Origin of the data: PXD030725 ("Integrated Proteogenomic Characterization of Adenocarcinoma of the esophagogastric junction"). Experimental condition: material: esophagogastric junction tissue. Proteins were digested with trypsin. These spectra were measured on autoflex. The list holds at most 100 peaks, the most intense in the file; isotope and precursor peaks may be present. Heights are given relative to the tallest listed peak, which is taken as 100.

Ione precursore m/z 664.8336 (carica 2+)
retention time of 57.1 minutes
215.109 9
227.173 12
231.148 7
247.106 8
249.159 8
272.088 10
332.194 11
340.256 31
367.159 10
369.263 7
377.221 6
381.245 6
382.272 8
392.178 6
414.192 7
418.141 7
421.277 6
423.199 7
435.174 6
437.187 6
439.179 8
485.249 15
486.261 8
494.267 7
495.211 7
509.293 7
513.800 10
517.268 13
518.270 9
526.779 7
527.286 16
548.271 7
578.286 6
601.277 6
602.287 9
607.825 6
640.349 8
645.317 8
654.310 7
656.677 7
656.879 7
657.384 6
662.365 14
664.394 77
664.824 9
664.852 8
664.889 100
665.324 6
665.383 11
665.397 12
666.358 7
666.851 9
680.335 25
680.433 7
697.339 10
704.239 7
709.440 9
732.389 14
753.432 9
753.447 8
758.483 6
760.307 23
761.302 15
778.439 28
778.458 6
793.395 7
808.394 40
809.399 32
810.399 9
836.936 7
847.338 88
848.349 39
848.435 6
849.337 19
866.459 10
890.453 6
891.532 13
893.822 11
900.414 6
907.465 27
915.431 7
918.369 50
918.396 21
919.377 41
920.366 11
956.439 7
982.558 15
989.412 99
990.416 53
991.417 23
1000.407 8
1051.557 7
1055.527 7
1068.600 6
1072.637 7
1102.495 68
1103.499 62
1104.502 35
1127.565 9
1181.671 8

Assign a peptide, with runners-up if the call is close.
ILLAASC[Carbamidomethyl]DYFR
Estimated probability: 0.99

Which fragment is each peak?
b2 = 227.173; b3 = 340.256; y3 = 485.249; y8^2 = 495.211; y5 = 760.307; y6 = 847.338; y6 M+1 = 848.349; y7 = 918.369; y7 M+1 = 919.377; y8 = 989.412; y8 M+1 = 990.416; y8 M+2 = 991.417; y9 = 1102.495; y9 M+1 = 1103.499; y9 M+2 = 1104.502
Probable co-eluting peptide: GFAFVQYVNER [z=2] - b4 = 423.199; y4 = 517.268; y5 = 680.335; y6 = 808.394; y7 = 907.465